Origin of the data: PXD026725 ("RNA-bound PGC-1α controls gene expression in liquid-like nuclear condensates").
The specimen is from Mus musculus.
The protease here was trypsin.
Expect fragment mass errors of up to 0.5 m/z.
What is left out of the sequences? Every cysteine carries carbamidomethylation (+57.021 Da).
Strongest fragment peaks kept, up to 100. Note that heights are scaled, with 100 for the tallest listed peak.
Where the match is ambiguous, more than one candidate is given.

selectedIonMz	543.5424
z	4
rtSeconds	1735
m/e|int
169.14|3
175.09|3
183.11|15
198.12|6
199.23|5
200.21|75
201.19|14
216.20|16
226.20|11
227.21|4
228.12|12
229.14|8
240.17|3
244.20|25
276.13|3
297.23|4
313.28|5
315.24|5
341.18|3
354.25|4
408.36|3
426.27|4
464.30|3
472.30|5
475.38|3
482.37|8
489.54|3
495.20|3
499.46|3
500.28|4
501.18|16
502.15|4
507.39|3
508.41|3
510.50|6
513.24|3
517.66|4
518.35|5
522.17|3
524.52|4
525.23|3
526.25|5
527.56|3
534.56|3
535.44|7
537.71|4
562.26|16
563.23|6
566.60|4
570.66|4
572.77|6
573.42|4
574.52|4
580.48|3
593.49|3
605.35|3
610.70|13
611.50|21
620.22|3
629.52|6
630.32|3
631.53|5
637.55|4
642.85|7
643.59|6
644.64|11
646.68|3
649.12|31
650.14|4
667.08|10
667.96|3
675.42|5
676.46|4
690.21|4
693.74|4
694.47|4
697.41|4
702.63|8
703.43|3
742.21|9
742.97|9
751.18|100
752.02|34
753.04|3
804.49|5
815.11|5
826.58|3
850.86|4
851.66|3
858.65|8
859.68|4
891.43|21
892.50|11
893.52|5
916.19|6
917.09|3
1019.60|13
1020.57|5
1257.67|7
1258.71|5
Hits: {"NILDSKPAANKKSELSCAPK": 0.99}
Formula: C92H159N27O31S | Calculated monoisotopic mass: 2170.1416 Da | Intensity explained: 47% | Cleavages seen: 12 of 19 | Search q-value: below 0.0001 | Species: Mus musculus | Measured neutral mass: 2170.140 Da | Residues the ladder does not order: N1-I2, S5-K6, A9-K11, E14-L15, S16-C17, P19-K20
Annotation: [(751.18, "y14++"), (200.21, "a2"), (649.12, "y18+++"), (244.20, "y2"), (891.43, "y8"), (562.26, "y5"), (501.18, "y14+++"), (1019.60, "y9"), (228.12, "b2"), (226.20, "y2-H2O"), (667.08, "y12++"), (702.63, "y13++"), (858.65, "y16++"), (563.23, "y5 isotope"), (1020.57, "y9 isotope"), (526.25, "b5-NH3"), (313.28, "a3"), (315.24, "y3"), (804.49, "y7"), (297.23, "y3-H2O"), (341.18, "b3"), (525.23, "b5-H2O")]